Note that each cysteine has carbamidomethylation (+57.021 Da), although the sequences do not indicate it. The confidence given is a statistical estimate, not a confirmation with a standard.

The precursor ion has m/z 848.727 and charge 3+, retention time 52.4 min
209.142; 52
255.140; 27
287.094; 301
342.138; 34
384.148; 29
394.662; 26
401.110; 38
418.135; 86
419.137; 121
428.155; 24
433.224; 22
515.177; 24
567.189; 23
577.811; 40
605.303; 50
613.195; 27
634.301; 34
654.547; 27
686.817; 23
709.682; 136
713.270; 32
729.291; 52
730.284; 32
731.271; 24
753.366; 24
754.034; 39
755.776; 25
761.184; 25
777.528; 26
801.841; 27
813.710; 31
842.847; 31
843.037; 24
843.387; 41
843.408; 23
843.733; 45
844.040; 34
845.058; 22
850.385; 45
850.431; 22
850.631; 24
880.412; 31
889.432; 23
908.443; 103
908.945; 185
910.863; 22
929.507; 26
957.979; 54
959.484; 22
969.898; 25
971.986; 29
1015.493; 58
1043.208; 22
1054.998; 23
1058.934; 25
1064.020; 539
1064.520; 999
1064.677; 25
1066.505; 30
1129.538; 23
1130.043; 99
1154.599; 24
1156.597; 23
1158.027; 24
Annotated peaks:
mz,ion
929.507,y8
1154.599,y10 +PQ
577.811,y10++
908.443,y16++
957.979,y17++ +V
1015.493,y18++ +D
1064.020,y19++ +P
1129.538,y20++ +M
753.366,y20+++
287.094,b3 +DGN
418.135,b4 +M
515.177,b5 +P
729.291,b7 +DV
1054.998,y19-H2O++
401.110,b4-NH3
613.195,b6-NH3
843.037,precursor-NH3+++
908.945,y16++ M+1
1064.520,y19++ M+1
ID: DGNMPDVPSHPQDPQGPSLEWLK
Estimated confidence: very likely, 90%
Modifications: none
Formula: C111H166N30O37S
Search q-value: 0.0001
Peptide ends: one end was not made by the enzyme

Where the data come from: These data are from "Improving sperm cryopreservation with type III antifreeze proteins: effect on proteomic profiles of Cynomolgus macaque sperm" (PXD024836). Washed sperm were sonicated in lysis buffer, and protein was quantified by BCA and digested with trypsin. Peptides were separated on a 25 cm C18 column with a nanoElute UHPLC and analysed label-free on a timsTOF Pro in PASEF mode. Digestion was done with trypsin. Acquisition instrument: timsTOF Pro.